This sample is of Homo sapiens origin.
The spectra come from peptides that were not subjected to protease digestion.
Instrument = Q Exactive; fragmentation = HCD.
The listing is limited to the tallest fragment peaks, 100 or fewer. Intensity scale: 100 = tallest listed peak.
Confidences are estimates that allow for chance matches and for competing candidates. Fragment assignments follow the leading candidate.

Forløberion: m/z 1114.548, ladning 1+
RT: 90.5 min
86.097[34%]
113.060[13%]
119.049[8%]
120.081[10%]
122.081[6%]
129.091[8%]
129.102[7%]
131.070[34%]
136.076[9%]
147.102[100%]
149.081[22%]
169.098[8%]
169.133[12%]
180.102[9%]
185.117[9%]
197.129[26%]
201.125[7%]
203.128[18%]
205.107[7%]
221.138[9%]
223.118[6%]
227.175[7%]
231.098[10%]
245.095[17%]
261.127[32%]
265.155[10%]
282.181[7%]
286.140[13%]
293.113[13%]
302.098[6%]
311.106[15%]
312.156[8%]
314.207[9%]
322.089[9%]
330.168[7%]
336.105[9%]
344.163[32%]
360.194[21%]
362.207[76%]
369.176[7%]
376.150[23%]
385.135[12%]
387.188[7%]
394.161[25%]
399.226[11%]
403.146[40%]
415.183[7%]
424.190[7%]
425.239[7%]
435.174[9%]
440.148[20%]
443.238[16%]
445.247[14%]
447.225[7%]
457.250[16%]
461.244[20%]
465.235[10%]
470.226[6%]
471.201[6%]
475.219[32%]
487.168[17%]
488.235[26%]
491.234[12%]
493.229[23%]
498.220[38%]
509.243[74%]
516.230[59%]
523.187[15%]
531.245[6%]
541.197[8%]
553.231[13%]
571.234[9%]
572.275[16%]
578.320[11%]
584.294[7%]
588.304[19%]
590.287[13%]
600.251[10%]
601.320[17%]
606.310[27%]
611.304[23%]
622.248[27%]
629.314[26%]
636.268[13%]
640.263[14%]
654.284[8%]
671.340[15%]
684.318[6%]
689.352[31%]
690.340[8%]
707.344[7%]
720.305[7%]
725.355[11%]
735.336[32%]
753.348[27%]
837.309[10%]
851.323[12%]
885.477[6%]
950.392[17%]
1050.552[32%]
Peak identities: y2 at 265.16; y3 at 362.21; y4 at 509.24; b2 at 293.11; b3 at 394.16; b4 at 493.23; b5 at 606.31; b6 at 753.35; y4-CH4SO at 445.25; y4-H2O at 491.23; b4-H2O at 475.22; b5-H2O at 588.30; b6-CH4SO at 689.35; b6-H2O at 735.34; b8-CH4SO at 885.48; a4 at 465.24; a5 at 578.32; a6 at 725.36; precursor-CH4SO at 1050.55; internal-ETV-H2O at 312.16; internal-TVI at 314.21; internal-ETV at 330.17; internal-M[Oxidation]PV at 344.16; internal-VIM[Oxidation] at 360.19; internal-VIM[Oxidation]P at 457.25; internal-TVIM[Oxidation] at 461.24; imm L/I at 86.10; imm F at 120.08; imm Y at 136.08
ID: YETVIM[Oxidation]PVF
Confidence in the match: 99%
Molecular formula: C53H79N9O15S | Matched intensity: 38% | From protein: FACT complex subunit SPT16 (SUPT16H, Q9Y5B9)